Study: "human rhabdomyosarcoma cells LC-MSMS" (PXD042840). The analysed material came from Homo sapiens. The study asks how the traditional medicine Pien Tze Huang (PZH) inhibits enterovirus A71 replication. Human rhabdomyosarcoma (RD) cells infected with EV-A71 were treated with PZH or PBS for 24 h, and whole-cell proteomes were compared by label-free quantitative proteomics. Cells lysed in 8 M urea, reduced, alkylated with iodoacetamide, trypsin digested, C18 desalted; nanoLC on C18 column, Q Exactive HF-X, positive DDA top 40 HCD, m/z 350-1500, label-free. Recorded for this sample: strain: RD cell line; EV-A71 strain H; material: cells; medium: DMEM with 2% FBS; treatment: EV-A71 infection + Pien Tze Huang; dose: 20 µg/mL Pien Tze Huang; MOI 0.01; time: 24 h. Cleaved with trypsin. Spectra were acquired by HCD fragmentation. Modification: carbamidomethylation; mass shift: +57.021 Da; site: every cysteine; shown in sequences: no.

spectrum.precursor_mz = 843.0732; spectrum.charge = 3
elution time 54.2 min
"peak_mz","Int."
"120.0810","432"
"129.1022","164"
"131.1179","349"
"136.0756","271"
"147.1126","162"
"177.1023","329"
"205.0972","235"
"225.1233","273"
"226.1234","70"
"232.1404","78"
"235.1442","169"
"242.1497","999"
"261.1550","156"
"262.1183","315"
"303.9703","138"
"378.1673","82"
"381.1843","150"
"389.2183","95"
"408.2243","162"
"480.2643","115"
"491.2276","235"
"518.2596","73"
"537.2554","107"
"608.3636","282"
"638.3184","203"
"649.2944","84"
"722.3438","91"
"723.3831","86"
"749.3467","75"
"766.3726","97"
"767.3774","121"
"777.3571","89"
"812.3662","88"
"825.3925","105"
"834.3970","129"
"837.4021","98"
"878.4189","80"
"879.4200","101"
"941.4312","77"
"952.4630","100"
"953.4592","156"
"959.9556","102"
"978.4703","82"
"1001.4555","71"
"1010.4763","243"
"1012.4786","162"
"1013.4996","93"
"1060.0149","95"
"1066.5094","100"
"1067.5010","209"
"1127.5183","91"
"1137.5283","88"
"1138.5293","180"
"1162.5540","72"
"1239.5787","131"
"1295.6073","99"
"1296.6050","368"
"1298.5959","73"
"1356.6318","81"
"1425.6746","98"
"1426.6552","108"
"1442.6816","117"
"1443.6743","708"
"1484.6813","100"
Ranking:
1. GFGFVTYATVEEVDAAM[Oxidation]N[Deamidated]ARPHK (98%)
Modified residues: oxidation on M17 and deamidation on N18
Molecular formula: C112H167N29O36S
Monoisotopic mass: 2526.1849 Da
Precursor error: +5.1 ppm
Share of listed intensity explained: 32%
Bonds covered: 11 of 22
Measured neutral mass: 2526.198 Da
Order taken from the database: G1-F2, A8-V10, E11-V13, D14-M17, A19-H22
Fragment ions: {"120.0810": "immonium F", "129.1022": "y1-H2O", "136.0756": "immonium Y", "147.1126": "y1", "177.1023": "a2", "205.0972": "b2", "262.1183": "b3", "608.3636": "y5", "723.3831": "y6", "825.3925": "b8-H2O", "834.3970": "y15-NH3^2", "837.4021": "prec-NH3^3", "878.4189": "y16^2", "959.9556": "y17^2", "978.4703": "y18-CH4SO^2", "1010.4763": "y18^2", "1060.0149": "y19^2", "1127.5183": "y10", "1484.6813": "y13"}